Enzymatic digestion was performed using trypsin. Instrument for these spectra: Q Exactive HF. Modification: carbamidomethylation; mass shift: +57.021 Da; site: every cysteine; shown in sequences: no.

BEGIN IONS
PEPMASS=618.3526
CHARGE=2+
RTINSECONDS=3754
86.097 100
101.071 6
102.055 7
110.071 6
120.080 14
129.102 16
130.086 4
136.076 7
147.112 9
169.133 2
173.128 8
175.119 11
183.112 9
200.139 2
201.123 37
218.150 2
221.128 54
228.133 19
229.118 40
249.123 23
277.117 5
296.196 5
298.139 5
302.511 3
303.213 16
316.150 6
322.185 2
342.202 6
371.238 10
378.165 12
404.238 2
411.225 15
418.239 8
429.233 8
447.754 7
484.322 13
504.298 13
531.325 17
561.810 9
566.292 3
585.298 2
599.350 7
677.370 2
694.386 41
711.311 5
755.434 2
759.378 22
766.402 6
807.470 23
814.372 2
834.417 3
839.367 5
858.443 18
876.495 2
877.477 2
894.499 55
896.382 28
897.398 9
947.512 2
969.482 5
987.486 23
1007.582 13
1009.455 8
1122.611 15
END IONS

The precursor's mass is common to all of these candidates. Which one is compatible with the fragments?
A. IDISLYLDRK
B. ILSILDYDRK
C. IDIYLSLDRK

A, sequence IDISLYLDRK. Series b and y, matched ions: 16 for A, 5 for B and 12 for C.

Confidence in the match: secure, 99%
Explained peaks: 86.10 = immonium L/I | 129.10 = y1-H2O | 130.09 = y1-NH3 | 136.08 = immonium Y | 147.11 = y1 | 201.12 = a2 | 229.12 = b2 | 298.14 = internal DIS-H2O | 303.21 = y2 | 316.15 = internal DIS | 342.20 = b3 | 404.24 = y6(2+) | 411.23 = b4-H2O | 418.24 = y3 | 429.23 = b4 | 447.75 = y7(2+) | 504.30 = y8(2+) | 531.33 = y4 | 561.81 = y9(2+) | 694.39 = y5 | 807.47 = y6 | 876.50 = y7-H2O | 877.48 = y7-NH3 | 894.50 = y7 | 1007.58 = y8 | 1122.61 = y9